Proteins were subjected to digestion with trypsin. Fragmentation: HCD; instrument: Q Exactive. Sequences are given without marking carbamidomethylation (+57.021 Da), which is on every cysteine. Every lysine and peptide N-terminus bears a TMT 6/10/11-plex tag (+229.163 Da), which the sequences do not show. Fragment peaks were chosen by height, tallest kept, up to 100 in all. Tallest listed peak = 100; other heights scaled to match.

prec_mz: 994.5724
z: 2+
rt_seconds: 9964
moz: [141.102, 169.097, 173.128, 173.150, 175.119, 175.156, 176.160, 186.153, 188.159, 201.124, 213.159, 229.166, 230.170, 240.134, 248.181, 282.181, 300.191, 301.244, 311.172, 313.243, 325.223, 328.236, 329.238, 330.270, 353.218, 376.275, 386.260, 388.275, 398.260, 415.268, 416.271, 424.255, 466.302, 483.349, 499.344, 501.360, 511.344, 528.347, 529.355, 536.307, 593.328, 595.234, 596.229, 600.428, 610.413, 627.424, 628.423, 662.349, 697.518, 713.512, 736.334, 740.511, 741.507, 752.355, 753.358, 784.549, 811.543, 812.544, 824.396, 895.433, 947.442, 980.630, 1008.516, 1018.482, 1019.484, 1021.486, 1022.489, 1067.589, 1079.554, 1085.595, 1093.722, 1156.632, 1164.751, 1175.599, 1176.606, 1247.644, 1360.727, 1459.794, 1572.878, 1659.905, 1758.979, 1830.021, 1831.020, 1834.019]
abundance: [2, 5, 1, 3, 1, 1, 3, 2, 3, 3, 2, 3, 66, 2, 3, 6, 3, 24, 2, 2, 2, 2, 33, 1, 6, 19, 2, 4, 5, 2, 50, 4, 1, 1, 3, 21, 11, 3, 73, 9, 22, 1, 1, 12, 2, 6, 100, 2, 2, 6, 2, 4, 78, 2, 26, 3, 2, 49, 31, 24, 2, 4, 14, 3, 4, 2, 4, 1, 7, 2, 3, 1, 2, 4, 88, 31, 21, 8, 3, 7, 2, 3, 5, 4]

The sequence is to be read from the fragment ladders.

Precursor m/z 994.5724, charge 2+, neutral mass 1987.130 Da.

From a start of water plus a proton (19.018), the y ions read from the C-terminal end:
y1 376.275: +357.257 = K(+229.16)
y2 536.307: +160.032 = C(+57.02)
y3 593.328: +57.021 = G
y4 753.358: +160.030 = C(+57.02)
y5 824.396: +71.038 = A
y6 895.433: +71.037 = A
y7 1008.516: +113.083 = L/I
y8 1079.554: +71.038 = A
y9 1176.606: +97.052 = P
y10 1247.644: +71.038 = A
y11 1360.727: +113.083 = L/I
y12 1459.794: +99.067 = V
y13 1572.878: +113.084 = L/I
y14 1659.905: +87.027 = S
From the last y ion to the intact peptide (MH+): 328.23 = V with the terminal +229.16

The b ladder begins at 1.007 (a proton) and is read from the N-terminus:
b1 329.238: +328.231 = V with the terminal +229.16
b2 416.271: +87.033 = S
b3 529.355: +113.084 = L/I
b4 628.423: +99.068 = V
b5 741.507: +113.084 = L/I
b6 812.544: +71.037 = A
b8 980.630: +168.086 = tentatively A + P, order unknown
b9 1093.722: +113.092 = L/I
b10 1164.751: +71.029 = A

The matched sequence, VSLVLAPALAACGCK, has a theoretical mass of 1987.136 Da. The steps do not tell L from I, so the letters chosen there are not shown by the ladders.

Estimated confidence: firm, 99%
Assignments: y1 376.275 | y2 536.307 | y3 593.328 | y4 753.358 | y5 824.396 | y6 895.433 | y7 1008.516 | y8 1079.554 | y9 1176.606 | y10 1247.644 | y11 1360.727 | y12 1459.794 | y13 1572.878 | y14 1659.905 | b1 329.238 | b2 416.271 | b3 529.355 | b4 628.423 | b5 741.507 | b6 812.544 | b8 980.630 | b9 1093.722 | b10 1164.751 | y4-NH3 736.334 | b2-H2O 398.260 | b3-H2O 511.344 | b4-H2O 610.413 | a1 301.244 | a2 388.275 | a3 501.360 | a4 600.428 | a5 713.512 | a6 784.549 | internal AP-CO 141.102 | internal AP 169.097 | internal SL-CO 173.128 | internal SL 201.124 | internal LV 213.159 | internal APA 240.134 | internal LAP 282.181 | internal SLV 300.191 | internal LAPA 353.218 | internal PALAA 424.255 | whole tag 230.170